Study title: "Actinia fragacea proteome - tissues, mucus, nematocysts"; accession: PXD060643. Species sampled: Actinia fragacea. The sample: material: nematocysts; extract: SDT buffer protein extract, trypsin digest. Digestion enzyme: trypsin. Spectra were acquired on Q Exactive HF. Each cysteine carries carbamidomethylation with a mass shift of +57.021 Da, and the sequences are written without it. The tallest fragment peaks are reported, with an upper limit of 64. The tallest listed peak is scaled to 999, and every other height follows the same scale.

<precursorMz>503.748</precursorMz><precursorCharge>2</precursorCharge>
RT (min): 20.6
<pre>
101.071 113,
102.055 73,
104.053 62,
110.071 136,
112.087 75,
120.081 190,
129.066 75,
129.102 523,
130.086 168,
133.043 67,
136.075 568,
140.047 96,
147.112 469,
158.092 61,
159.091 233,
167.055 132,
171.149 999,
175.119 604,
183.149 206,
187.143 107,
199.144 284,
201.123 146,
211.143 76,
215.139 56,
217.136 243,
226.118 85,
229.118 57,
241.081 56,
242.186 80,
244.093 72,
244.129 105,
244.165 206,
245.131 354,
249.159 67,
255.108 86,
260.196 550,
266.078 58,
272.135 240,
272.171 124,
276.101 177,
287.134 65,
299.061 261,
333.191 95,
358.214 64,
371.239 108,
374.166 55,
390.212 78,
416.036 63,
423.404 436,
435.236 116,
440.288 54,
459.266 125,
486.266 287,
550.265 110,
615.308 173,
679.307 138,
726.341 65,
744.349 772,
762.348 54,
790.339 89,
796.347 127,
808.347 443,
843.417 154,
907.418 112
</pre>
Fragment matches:
175.119: y1 +R
435.236: y3 +LM(ox)
550.265: y4 +D
679.307: y5 +E
808.347: y6 +E
907.418: y7 +V
199.144: b2 +VV
158.092: y1-NH3
371.239: y3-CH4SO
486.266: y4-CH4SO
615.308: y5-CH4SO
744.349: y6-CH4SO
790.339: y6-H2O
843.417: y7-CH4SO
171.149: a2
102.055: immonium E
104.053: immonium M
112.087: immonium R-NH3
Shortlist:
  VVEEDLM(ox)R (almost certain)
Modifications: oxidation on M7
Chemical formula: C41H71N11O16S
Protein match: T-complex protein 1 subunit eta (LOC116302200, A0A6P8IK41)
Residues: 313-320
Neutral mass: 1005.481 Da